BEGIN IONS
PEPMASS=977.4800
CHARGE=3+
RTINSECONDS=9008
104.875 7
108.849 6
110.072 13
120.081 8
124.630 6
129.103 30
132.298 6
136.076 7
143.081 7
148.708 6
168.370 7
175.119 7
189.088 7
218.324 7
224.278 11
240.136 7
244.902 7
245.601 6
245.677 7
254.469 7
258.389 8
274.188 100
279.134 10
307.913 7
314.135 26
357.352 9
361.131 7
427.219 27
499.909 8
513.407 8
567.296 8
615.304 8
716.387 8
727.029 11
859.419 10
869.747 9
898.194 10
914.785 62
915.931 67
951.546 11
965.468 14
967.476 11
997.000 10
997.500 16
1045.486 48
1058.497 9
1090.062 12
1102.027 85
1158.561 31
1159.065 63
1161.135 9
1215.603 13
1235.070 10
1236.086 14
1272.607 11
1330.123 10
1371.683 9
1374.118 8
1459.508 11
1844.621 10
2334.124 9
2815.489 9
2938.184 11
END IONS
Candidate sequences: {"STPTDLILC[+57.0215]VPHLYSC[+57.0215]LEDRNGDVR": "good, 90%"}
Elemental formula: C124H200N36O42S2
Calculated mass: 2929.4062 Da
Precursor mass error: +4.1 ppm
From protein: Cytoskeleton-associated protein 5 (CKAP5, Q14008)
Protein's organism: Homo sapiens
Marked peaks: 274.188 y2; 1102.027 y18++; 915.931 y15++; 1159.065 y19++ 13C; 914.785 y23+++; 1045.486 y17++; 1158.561 y19++; 427.219 int PTDL; 314.135 int PTD; 965.468 y16++; 110.072 imm H; 1272.607 y21++; 1371.683 y23++; 716.387 y6; 615.304 b6; 189.088 b2; 136.076 imm Y; 175.119 y1

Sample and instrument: This sample is of Homo sapiens origin. Conditions of this sample: strain: K562; material: cytoplasmic fraction; extract: total protein; method: nanoLC-MS/MS Q Exactive Plus, data-dependent. enzyme=trypsin. How were the ions fragmented? By HCD.